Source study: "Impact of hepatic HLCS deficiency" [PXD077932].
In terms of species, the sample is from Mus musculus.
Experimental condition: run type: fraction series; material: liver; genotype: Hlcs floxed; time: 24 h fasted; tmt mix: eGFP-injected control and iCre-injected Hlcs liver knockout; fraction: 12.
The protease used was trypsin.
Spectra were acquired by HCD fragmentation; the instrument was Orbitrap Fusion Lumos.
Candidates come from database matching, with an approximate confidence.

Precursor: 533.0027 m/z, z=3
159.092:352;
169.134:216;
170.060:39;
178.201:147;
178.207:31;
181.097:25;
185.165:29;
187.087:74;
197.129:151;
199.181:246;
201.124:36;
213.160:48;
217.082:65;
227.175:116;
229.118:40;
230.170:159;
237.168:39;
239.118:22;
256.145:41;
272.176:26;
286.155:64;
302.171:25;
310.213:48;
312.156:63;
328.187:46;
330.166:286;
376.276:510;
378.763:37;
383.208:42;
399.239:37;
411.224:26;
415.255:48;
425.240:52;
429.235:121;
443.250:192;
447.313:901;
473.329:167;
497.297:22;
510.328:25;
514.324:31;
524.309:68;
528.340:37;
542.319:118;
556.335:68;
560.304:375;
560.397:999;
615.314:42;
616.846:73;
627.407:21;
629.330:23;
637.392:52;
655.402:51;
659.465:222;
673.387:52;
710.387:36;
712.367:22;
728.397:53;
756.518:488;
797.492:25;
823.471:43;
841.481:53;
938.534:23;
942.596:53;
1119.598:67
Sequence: ILTDIVWPVIAK(+229.16), probability 99%
Mods: a TMT 6/10/11-plex tag on K12; Calculated mass: 1595.9854 Da; Precursor mass error: +0.6 ppm; Matched intensity: 78%; Bond coverage: 9 of 11; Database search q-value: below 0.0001; Organism: Mus musculus; Residues the ladder does not order: T3-D4
Fragment assignments:
159.092:352 (imm W);
169.134:216 (int. PV-CO);
170.060:39 (n/a);
178.201:147 (n/a);
178.207:31 (n/a);
181.097:25 (n/a);
185.165:29 (int. IV-CO);
187.087:74 (n/a);
197.129:151 (int. PV);
199.181:246 (a(2));
201.124:36 (int. DI-CO);
213.160:48 (int. IV);
217.082:65 (int. TD);
227.175:116 (b(2));
229.118:40 (int. DI);
230.170:159 (whole tag);
237.168:39 (n/a);
239.118:22 (n/a);
256.145:41 (n/a);
272.176:26 (n/a);
286.155:64 (int. VW);
302.171:25 (n/a);
310.213:48 (b(3)-H2O);
312.156:63 (int. LTD-H2O);
328.187:46 (int. DIV);
330.166:286 (int. LTD);
376.276:510 (y(1));
378.763:37 (y(5)(2+));
383.208:42 (int. VWP);
399.239:37 (int. IVW);
411.224:26 (n/a);
415.255:48 (a(4));
425.240:52 (b(4)-H2O);
429.235:121 (int. TDIV);
443.250:192 (b(4));
447.313:901 (y(2));
473.329:167 (n/a);
497.297:22 (n/a);
510.328:25 (n/a);
514.324:31 (n/a);
524.309:68 (n/a);
528.340:37 (a(5));
542.319:118 (n/a);
556.335:68 (b(5));
560.304:375 (n/a);
560.397:999 (y(3));
615.314:42 (n/a);
616.846:73 (n/a);
627.407:21 (a(6));
629.330:23 (n/a);
637.392:52 (b(6)-H2O);
655.402:51 (b(6));
659.465:222 (y(4));
673.387:52 (n/a);
710.387:36 (n/a);
712.367:22 (n/a);
728.397:53 (n/a);
756.518:488 (y(5));
797.492:25 (n/a);
823.471:43 (b(7)-H2O);
841.481:53 (b(7));
938.534:23 (b(8));
942.596:53 (y(6));
1119.598:67 (n/a)